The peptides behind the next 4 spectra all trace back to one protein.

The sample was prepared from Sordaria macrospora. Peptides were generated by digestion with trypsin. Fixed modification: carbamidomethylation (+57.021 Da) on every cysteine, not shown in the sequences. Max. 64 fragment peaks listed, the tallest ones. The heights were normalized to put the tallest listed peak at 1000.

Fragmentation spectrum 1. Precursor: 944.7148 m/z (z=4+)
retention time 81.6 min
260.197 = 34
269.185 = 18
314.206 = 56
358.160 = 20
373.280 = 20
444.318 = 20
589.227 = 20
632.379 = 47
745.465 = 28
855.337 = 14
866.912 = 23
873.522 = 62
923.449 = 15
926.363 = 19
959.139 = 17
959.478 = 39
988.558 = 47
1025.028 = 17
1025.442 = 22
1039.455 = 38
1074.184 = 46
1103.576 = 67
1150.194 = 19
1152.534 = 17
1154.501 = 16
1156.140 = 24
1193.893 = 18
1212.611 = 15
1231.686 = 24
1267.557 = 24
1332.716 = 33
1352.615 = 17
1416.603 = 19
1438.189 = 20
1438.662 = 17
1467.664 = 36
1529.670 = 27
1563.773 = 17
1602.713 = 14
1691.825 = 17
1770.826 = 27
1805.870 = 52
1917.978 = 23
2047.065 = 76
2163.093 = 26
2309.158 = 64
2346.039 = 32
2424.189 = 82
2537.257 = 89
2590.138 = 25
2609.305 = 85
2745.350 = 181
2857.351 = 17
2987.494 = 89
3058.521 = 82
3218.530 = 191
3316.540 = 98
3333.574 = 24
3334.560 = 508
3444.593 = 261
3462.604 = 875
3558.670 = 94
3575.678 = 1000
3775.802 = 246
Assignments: y2 260.197; y3 373.280; y4 444.318; y6 632.379; y7 745.465; y9 873.522; y10 988.558; y11 1103.576; y12 1231.686; y13 1332.716; y15 1563.773; y16 1691.825; y17 1805.870; y19 2047.065; y21 2309.158; y22 2424.189; y22^2 1212.611; y23 2537.257; y25 2745.350; y27 2987.494; y28 3058.521; y29 3218.530; y30 3333.574; y31 3462.604; y32 3575.678; b3 314.206; b13 1467.664; y26-NH3 2857.351; y30-NH3 3316.540; y31-H2O 3444.593; y32-NH3 3558.670; internal IED 358.160
Proposed sequence: SLIEDCALEHAIDFDKLNQCATKDDGALGMALLK (99%)

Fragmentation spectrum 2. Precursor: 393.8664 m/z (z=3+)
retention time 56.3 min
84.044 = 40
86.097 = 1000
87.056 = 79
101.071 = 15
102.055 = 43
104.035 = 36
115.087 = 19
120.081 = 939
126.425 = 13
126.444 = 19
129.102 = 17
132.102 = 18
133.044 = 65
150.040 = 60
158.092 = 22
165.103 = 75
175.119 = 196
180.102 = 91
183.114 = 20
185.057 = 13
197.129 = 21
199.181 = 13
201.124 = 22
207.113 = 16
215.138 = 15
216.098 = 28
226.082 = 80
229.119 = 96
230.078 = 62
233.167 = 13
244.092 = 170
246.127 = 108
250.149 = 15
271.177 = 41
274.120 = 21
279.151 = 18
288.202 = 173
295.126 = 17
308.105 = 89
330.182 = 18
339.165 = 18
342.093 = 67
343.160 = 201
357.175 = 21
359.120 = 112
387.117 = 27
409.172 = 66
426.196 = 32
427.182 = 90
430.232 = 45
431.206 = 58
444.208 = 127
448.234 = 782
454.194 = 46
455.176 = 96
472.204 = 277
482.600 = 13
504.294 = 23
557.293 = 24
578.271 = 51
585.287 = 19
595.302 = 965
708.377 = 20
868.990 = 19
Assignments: y1 175.119; y2 288.202; y3 448.234; y4 595.302; b2 229.119; b3 343.160; b4 472.204; b5 585.287; y1-NH3 158.092; y2-NH3 271.177; y3-NH3 431.206; y4-NH3 578.271; b4-H2O 454.194; b4-NH3 455.176; a2 201.124; a4 444.208; a5 557.293; internal NE-CO 216.098; internal NE-H2O 226.082; internal DN 230.078; internal NE 244.092; internal CI-CO 246.127; internal CI 274.120; internal FC 308.105; internal NEI-H2O 339.165; internal NEI 357.175; internal DNE 359.120; Imm-E-H2O 84.044; Imm-L/I 86.097; Imm-N 87.056; Imm-E 102.055; Imm-F 120.081; Imm-C(cam) 133.044
Proposed sequence: LDNEIFCIR (99%)

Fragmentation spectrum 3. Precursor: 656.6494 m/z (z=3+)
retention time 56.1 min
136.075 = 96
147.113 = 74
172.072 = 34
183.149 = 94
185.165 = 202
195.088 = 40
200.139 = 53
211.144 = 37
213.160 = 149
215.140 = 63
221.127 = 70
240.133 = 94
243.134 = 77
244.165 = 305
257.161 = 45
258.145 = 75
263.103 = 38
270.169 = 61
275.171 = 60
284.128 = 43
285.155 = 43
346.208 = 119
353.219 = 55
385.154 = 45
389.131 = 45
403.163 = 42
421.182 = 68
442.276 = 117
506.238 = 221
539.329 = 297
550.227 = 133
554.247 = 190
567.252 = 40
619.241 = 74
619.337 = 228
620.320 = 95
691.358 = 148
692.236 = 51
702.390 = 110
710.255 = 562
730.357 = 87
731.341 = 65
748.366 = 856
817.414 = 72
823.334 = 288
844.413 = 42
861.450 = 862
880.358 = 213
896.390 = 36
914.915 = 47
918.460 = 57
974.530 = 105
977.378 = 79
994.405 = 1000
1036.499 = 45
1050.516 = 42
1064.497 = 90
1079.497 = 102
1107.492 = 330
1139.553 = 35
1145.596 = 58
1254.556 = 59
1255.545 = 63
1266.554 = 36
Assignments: y1 147.113; y2 275.171; y3 346.208; y4 506.238; y6 748.366; y7 861.450; y8 974.530; y10 1145.596; b2 195.088; b4 421.182; b5 550.227; b6 710.255; b7 823.334; b8 880.358; b9 994.405; b10 1107.492; b10^2 554.247; y2-H2O 257.161; y2-NH3 258.145; y6-H2O 730.357; y6-NH3 731.341; y7-NH3 844.413; b6-H2O 692.236; b7-H2O^2 403.163; b9-NH3 977.378; a10 1079.497; internal GN 172.072; internal IE-CO 215.140; internal IE 243.134; internal LGN 285.155
Proposed sequence: HGPEECLGNIIELCAQK (99%)

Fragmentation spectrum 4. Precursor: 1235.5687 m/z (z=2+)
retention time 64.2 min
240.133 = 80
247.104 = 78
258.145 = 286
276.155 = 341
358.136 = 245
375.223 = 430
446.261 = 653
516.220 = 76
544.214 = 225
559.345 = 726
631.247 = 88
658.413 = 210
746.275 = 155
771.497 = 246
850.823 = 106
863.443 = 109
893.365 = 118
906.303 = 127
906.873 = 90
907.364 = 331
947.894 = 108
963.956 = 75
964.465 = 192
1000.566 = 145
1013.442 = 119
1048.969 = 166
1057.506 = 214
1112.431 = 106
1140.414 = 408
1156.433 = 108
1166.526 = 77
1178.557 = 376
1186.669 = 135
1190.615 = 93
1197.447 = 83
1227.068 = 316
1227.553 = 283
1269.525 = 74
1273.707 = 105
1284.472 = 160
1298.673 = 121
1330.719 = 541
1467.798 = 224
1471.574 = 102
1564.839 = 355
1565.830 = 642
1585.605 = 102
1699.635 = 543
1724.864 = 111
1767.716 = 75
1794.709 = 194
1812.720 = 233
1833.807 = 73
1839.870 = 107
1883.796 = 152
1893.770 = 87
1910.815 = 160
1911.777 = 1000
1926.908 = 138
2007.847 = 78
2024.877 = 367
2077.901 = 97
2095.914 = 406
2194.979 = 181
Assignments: y2 276.155; y3 375.223; y4 446.261; y5 559.345; y6 658.413; y7 771.497; y9 1000.566; y11 1186.669; y12 1273.707; y13 1330.719; y15 1564.839; y16 1724.864; y18 1926.908; y18^2 963.956; b4 358.136; b5 544.214; b6 631.247; b7 746.275; b8 906.303; b10 1140.414; b11 1197.447; b12 1284.472; b16 1699.635; b17 1812.720; b17^2 906.873; b18 1911.777; b19 2024.877; b20 2095.914; b21 2194.979; y2-H2O 258.145; b17-H2O 1794.709; b18-H2O 1893.770; b18-NH3^2 947.894; b19-NH3 2007.847; b20-H2O 2077.901; a5 516.220; a18 1883.796; y15 M+1 1565.830
Proposed sequence: DGGQWSDCPHGSSVNDLVLAVEK (99%)

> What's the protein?
Gamma interferon inducible lysosomal thiol reductase (SMACR_07058, A0A8S8ZDU8).

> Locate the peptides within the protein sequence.
HGPEECLGNIIELCAQK (221-237), SLIEDCALEHAIDFDKLNQCATKDDGALGMALLK (263-296), LDNEIFCIR (315-323), DGGQWSDCPHGSSVNDLVLAVEK (324-346).

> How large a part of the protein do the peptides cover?
Residue count: 83 covered of 352 total (24%).